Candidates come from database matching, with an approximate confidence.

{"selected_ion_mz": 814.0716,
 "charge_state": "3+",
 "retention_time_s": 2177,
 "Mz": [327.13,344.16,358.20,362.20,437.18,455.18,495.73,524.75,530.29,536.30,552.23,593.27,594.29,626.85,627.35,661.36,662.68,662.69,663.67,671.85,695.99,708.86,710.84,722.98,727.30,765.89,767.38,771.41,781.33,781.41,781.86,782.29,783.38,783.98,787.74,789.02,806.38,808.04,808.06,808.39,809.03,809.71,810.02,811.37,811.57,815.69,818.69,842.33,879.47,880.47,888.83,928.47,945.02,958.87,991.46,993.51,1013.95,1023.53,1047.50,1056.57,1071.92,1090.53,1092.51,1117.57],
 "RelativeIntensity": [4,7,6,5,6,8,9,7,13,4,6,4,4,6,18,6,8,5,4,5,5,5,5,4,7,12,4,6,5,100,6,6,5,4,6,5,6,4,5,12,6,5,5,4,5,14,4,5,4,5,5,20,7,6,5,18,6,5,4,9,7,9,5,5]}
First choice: [Gln->pyro-Glu]-QSQQPMKPIS[Phospho]PVKDPVSPASQK [confident, 99%]
Chemical formula: C103H171N28O36PS | Calculated mass: 2439.1869 Da | Explained intensity: 49% | Cleavages seen: 10 of 21 | Source protein: TP53-binding protein 1 (TP53BP1, Q12888) | Residues: 1085-1106 | Precursor neutral mass: 2439.193 Da
Matched peaks: 327.13 -> b_3, 344.16 -> internal-SQQ, 362.20 -> y_3, 437.18 -> b_4-H2O, 455.18 -> b_4, 530.29 -> y_5, 552.23 -> b_5, 594.29 -> b_11-H3PO4++, 626.85 -> y_12++, 661.36 -> y_13-H3PO4++, 781.41 -> precursor-H3PO4+++, 783.38 -> a_7, 808.06 -> precursor-H2O+++, 808.39 -> precursor-NH3+++, 811.37 -> b_7, 879.47 -> y_16++, 928.47 -> y_9, 993.51 -> y_18++, 1056.57 -> y_10, 1090.53 -> b_10-H3PO4

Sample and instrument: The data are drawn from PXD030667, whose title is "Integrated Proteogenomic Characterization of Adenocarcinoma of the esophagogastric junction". Source species: Homo sapiens. Protease: trypsin. The data come from autoflex.